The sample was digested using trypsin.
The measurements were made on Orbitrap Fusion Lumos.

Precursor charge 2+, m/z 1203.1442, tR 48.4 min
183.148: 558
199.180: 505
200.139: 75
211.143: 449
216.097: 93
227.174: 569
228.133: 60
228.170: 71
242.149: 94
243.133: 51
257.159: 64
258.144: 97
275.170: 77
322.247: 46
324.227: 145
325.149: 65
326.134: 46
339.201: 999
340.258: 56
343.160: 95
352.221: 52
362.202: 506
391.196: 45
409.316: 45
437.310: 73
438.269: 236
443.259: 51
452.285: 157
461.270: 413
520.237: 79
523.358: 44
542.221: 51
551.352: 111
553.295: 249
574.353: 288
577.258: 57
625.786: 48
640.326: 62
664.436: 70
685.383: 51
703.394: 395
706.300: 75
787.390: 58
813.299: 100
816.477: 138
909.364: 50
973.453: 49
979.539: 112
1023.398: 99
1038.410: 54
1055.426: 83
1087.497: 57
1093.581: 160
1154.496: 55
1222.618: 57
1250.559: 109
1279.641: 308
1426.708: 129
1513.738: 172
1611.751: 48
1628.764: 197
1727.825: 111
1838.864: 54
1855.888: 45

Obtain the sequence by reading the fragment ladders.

Precursor: m/z 1203.1442; charge: 2+; neutral mass: 2404.274 Da.

The y-ion series, read from the C-terminus, with a start of 19.018 (water plus a proton):
y2 275.170: +256.152 = maybe K + Q; order not shown
y3 362.202: +87.032 = S
y4 461.270: +99.068 = V
y5 574.353: +113.083 = L/I
y6 703.394: +129.041 = E
y7 816.477: +113.083 = L/I
y8 979.539: +163.062 = Y
y9 1093.581: +114.042 = N
y10 1222.618: +129.037 = E
y11 1279.641: +57.023 = G
y12 1426.708: +147.067 = F
y13 1513.738: +87.030 = S
y14 1628.764: +115.026 = D
y15 1727.825: +99.061 = V
y16 1855.888: +128.063 = Q
From the last y ion to the whole peptide (MH+): 549.39 = an unread stretch

Starting from a proton (1.007), the b series reads from the N-terminus:
b2 227.174: +226.167 = a gap consistent with L/I + L/I
b3 340.258: +113.084 = L/I
b4 437.310: +97.052 = P

Given the precursor mass, the b ion at 437.310 and the y ion at 1855.888 break bonds that are 113.09 apart: L/I

The steps fix [226.167 Da]LPLQVDSFGENYLELVS[256.152 Da], where a mass stands for residues that they leave open. L stands for leucine or isoleucine, which have the same mass.

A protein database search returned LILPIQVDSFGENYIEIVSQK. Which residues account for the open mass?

LI accounts for the 226.167 gap (calc. 226.168).
QK accounts for the 256.152 gap (calc. 256.154).
The whole peptide comes to 2404.289 Da, against 2404.274 measured.

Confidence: 99%
Assignments: y2 +QK 275.170, y3 +S 362.202, y4 +V 461.270, y5 +I 574.353, y6 +E 703.394, y7 +I 816.477, y8 +Y 979.539, y9 +N 1093.581, y10 +E 1222.618, y11 +G 1279.641, y11++ 640.326, y12 +F 1426.708, y13 +S 1513.738, y14 +D 1628.764, y15 +V 1727.825, y16 +Q 1855.888, b2 +LI 227.174, b3 +L 340.258, b4 +P 437.310, y2-H2O 257.159, y2-NH3 258.144, y4-H2O 443.259, y6-H2O 685.383, y14-NH3 1611.751, y16-NH3 1838.864, b3-H2O 322.247, a2 199.180, a4 409.316, int(LP-CO) 183.148, int(QV-CO) 200.139, int(LP) 211.143, int(SQ) 216.097, int(QV) 228.133, int(IQ) 242.149, int(IE) 243.133, int(ILP) 324.227, int(PIQ) 339.201, int(QVD) 343.160, int(NYI) 391.196, int(PIQV) 438.269, int(LPIQ) 452.285, int(ENYI) 520.237, int(PIQVD) 553.295